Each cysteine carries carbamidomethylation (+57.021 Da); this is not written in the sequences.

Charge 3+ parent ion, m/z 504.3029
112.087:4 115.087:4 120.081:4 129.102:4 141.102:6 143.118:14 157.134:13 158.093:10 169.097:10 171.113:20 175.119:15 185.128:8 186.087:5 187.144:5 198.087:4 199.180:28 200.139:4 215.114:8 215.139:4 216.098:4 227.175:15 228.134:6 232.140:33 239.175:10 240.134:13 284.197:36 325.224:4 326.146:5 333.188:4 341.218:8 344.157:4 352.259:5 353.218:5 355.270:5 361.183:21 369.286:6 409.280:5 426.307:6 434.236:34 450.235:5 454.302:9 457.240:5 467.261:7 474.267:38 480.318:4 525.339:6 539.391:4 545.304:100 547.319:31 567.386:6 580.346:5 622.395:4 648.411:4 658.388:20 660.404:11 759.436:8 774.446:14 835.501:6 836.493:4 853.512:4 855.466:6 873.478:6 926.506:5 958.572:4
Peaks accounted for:
175.12	y1 +R
232.14	y2 +G
361.18	y3 +E
474.27	y4 +I
545.30	y5 +A
658.39	y6 +L
759.44	y7 +T
873.48	y8 +N
171.11	b2 +LG
284.20	b3 +L
454.30	b5 +LG
567.39	b6 +L
853.51	b9 +ANT
158.09	y1-17
215.11	y2-17
344.16	y3-17
457.24	y4-17
855.47	y8-18
926.51	y9-18
835.50	b9-18
836.49	b9-17
143.12	a2
426.31	a5
539.39	a6
157.13	int. LA-28
185.13	int. LA
186.09	int. AN
187.14	int. TL-28
198.09	int. NT-18
199.18	int. LL-28
215.14	int. TL
216.10	int. NT
227.18	int. LL
341.22	int. GLLG
112.09	imm(R-17)
Hits:
- LGLLGLANTLAIEGR (very high, 99%)
Monoisotopic mass: 1509.8879 Da
Share of listed intensity explained: 68%
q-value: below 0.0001
Organism: Dicentrarchus labrax

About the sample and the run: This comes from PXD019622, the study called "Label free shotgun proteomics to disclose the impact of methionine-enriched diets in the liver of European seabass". Organism: Dicentrarchus labrax. Sample conditions: material: liver; time: 85 days of feeding. Protein digestion was performed with trypsin. Spectrometer: Q Exactive.